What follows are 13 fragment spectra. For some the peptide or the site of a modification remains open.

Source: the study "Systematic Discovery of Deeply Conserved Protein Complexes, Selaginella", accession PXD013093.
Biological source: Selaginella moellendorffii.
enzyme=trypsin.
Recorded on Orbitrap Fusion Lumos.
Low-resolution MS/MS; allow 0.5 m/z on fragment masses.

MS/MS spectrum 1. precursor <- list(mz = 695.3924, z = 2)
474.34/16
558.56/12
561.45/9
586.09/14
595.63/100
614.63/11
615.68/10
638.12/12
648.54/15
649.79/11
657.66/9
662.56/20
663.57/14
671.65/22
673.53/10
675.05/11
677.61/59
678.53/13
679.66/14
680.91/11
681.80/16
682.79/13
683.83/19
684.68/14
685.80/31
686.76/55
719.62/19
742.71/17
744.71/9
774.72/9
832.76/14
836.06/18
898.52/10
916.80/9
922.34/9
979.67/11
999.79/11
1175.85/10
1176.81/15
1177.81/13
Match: LSPLFIASSTPTR
Estimated confidence: 0.99
Modifications: none | Share of listed intensity explained: 43% | Residues whose order the peaks leave open: L1-S2, P3-L4, T10-R13
Fragment assignments:
474.34,y4
558.56,b5
561.45,y5
595.63,y11++
648.54,y6
671.65,b6
686.76,precursor-H2O++
719.62,y7
742.71,b7
832.76,y8
916.80,b9
979.67,y9
999.79,b10-H2O

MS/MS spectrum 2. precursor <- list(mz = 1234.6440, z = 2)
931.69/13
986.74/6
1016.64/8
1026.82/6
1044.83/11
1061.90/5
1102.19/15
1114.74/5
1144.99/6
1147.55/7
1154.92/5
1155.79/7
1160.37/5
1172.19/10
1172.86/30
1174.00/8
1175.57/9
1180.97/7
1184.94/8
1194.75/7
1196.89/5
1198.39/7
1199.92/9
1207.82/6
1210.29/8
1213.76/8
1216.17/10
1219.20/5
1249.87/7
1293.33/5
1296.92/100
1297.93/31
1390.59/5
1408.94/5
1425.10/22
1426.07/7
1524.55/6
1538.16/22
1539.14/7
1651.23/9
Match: LGEIEEFILQPNVANLQNVGDR
Estimated confidence: 0.90
Modifications: none | Share of listed intensity explained: 67% | Residues whose order the peaks leave open: L1-F7, N12-V13, A14-R22
Fragment assignments:
931.69,b8
986.74,y9
1016.64,a9
1026.82,b9-H2O
1044.83,b9
1144.99,a10
1154.92,b10-H2O
1155.79,b10-NH3
1172.86,b10
1174.00,b10 isotope
1199.92,y11
1296.92,y12
1297.93,y12 isotope
1425.10,y13
1426.07,y13 isotope
1538.16,y14
1539.14,y14 isotope
1651.23,y15

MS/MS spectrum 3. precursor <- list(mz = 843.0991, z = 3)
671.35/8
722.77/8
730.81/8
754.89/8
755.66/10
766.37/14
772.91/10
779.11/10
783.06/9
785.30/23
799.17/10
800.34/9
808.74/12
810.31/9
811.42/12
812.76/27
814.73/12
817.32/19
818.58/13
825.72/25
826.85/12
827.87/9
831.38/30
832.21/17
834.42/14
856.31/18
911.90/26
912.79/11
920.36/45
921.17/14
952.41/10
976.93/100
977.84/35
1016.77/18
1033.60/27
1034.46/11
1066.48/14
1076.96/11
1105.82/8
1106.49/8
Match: SSGSGSIIQSDGTILTNAHVVAEAGR
Estimated confidence: 0.60
Fragment assignments:
671.35,b8-H2O
754.89,y15++
812.76,y16++
817.32,b9
920.36,y18++
976.93,y19++
1106.49,y11-H2O

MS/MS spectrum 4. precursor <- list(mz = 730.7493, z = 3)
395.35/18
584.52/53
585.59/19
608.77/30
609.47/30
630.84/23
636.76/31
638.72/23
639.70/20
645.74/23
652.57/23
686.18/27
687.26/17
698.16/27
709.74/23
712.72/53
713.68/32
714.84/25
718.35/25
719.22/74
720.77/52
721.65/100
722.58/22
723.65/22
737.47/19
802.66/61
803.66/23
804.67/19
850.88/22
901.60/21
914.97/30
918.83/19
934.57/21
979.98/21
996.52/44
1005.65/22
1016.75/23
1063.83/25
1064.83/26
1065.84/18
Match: QAYQFVKPLVDVAFPIVQK
Estimated confidence: 0.99
Modifications: none | Share of listed intensity explained: 41% | Residues whose order the peaks leave open: Q1-A2, F5-V6, K7-V10, A13-F14, P15-K19
Fragment assignments:
584.52,y5
585.59,y5 isotope
636.76,b11-H2O++
645.74,b11++
686.18,b12-H2O++
721.65,b13-H2O++
737.47,b6
802.66,y7
803.66,y7 isotope
850.88,y15++
901.60,y8
914.97,y16++
996.52,y17++
1016.75,y9

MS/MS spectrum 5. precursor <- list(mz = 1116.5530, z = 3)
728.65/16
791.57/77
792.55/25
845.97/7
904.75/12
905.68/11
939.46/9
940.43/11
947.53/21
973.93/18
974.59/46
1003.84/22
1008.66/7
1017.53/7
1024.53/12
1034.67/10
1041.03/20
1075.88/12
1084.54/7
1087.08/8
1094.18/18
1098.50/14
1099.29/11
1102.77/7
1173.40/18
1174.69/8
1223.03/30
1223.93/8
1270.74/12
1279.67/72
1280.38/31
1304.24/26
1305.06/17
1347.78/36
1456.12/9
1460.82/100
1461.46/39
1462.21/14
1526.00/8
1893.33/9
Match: VEAEPESPQGQEVFHDLPQQVVLPPESFSK
Estimated confidence: 0.60
Fragment assignments:
728.65,y13++
791.57,y7
792.55,y7 isotope
904.75,y8
1003.84,y9
1024.53,b10
1098.50,y19++
1102.77,y10
1173.40,b21++
1223.03,b22++
1456.12,y13

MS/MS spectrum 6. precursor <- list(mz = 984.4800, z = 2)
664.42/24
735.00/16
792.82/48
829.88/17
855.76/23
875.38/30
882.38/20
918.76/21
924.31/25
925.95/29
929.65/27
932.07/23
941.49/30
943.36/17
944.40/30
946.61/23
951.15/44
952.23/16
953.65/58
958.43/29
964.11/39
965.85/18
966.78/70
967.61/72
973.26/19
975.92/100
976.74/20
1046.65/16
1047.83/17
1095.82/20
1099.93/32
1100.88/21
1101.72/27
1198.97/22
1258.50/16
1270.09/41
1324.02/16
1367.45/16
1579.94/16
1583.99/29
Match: QQEPSEAVEDEQLLQPK
Estimated confidence: 0.90
Modifications: none | Share of listed intensity explained: 23% | Residues whose order the peaks leave open: Q1-E6, E9-D10, E11-K17
Fragment assignments:
855.76,y7
975.92,precursor-H2O++
1095.82,b10-H2O
1099.93,y9
1100.88,y9 isotope
1198.97,y10
1270.09,y11
1579.94,b14-NH3

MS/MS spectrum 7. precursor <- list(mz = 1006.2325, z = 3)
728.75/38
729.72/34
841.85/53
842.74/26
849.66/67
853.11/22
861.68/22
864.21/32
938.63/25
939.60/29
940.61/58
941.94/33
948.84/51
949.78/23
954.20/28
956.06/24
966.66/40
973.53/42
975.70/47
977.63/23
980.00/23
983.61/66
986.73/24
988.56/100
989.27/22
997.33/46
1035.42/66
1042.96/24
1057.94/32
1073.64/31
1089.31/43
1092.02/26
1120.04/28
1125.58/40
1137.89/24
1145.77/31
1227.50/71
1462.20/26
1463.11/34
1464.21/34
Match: VPSKPQVLVPIANGSEEMEAVIIIDVLR
Estimated confidence: 0.90
Modifications: none | Share of listed intensity explained: 30% | Residues whose order the peaks leave open: P2-L8, I11-A20, I23-R28
Fragment assignments:
728.75,y6
841.85,y7
842.74,y7 isotope
849.66,b8
940.61,y8
948.84,b9
949.78,b9 isotope
973.53,y27+++
986.73,y18++
1035.42,y19++

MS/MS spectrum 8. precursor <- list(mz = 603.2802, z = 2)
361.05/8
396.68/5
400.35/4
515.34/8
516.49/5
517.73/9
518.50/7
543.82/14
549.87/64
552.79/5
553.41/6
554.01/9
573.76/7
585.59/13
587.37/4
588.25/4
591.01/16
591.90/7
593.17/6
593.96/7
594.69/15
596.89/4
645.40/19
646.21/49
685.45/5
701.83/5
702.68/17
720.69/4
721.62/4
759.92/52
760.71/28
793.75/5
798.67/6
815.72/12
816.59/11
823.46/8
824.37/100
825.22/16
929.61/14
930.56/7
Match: IYLMDAVHED
Estimated confidence: 0.90
Modifications: none | Share of listed intensity explained: 5% | Residues whose order the peaks leave open: I1-Y2, L3-M4, D5-D10
Fragment assignments:
685.45,y6
929.61,y8
930.56,y8 isotope

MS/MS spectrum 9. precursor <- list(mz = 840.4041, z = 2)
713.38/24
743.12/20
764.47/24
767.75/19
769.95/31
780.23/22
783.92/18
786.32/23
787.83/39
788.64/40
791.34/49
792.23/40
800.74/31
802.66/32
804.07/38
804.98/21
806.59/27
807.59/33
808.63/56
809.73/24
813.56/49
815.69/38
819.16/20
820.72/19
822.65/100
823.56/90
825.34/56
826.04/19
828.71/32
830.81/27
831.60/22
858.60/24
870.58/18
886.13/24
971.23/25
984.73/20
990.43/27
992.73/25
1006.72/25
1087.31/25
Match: KAEDTEVDVADTSATK
Estimated confidence: 0.60
Fragment assignments: none

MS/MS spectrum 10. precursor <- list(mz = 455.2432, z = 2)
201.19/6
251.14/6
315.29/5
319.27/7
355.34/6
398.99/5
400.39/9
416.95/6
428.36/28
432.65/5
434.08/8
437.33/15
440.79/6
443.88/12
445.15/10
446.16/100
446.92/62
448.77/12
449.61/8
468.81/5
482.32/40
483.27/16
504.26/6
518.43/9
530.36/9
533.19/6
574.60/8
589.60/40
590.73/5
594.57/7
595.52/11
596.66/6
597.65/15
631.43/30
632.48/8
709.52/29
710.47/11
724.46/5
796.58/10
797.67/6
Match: LSNLYSGR
Estimated confidence: 0.95
Modifications: none | Share of listed intensity explained: 49% | Residues whose order the peaks leave open: S6-R8
Fragment assignments:
201.19,b2
315.29,b3
319.27,y3
355.34,y6++
398.99,y7++
400.39,a4
428.36,b4
446.16,precursor-H2O++
482.32,y4
483.27,y4 isotope
595.52,y5
596.66,y5 isotope
709.52,y6
710.47,y6 isotope
796.58,y7
797.67,y7 isotope

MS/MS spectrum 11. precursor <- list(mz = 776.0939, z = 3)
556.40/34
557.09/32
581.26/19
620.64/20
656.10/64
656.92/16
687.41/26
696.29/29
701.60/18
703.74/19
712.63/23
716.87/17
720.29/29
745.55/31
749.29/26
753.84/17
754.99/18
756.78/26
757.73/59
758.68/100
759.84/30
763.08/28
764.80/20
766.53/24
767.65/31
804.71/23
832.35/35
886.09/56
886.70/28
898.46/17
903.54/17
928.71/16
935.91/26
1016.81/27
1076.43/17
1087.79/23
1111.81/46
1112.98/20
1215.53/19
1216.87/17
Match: DDLLVYLALAGAPSPDLINLSR
Estimated confidence: 0.90
Modifications: none | Share of listed intensity explained: 39% | Residues whose order the peaks leave open: D1-L4, L7-A8, G11-A12, P13-P15, D16-R22
Fragment assignments:
556.40,b5
620.64,y12++
656.10,y13++
701.60,b6-H2O
703.74,y14-H2O++
712.63,y14++
749.29,b15++
804.71,y16++
886.09,y17++
903.54,b8
935.91,y18++
1016.81,b9
1087.79,b10
1111.81,y10
1112.98,y10 isotope

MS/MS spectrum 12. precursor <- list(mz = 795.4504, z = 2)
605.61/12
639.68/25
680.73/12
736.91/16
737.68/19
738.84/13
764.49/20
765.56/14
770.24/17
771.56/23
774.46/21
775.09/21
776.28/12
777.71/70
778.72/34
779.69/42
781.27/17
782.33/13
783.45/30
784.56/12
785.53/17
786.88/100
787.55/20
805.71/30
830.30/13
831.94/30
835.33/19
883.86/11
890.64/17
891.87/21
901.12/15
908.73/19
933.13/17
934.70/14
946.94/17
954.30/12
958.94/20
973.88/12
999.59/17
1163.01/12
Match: QSLVDLESLFGILR
Estimated confidence: 0.90
Modifications: none | Share of listed intensity explained: 15% | Residues whose order the peaks leave open: Q1-L6, S8-R14
Fragment assignments:
785.53,b7
786.88,precursor-H2O++
934.70,y8

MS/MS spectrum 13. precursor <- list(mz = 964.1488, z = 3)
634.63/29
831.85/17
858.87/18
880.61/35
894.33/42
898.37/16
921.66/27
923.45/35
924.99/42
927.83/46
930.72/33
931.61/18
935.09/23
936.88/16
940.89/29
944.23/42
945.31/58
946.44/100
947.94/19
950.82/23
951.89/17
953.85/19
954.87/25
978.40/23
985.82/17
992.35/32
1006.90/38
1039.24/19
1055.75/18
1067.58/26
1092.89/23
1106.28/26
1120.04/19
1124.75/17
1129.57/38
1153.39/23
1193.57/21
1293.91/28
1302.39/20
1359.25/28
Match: SFATTSWVLVNSFEELEGSATFQALR
Estimated confidence: 0.55
Fragment assignments:
634.63,y5
880.61,b8
950.82,y9
951.89,y9 isotope
1055.75,y19++
1092.89,b10
1293.91,b12
1302.39,b24++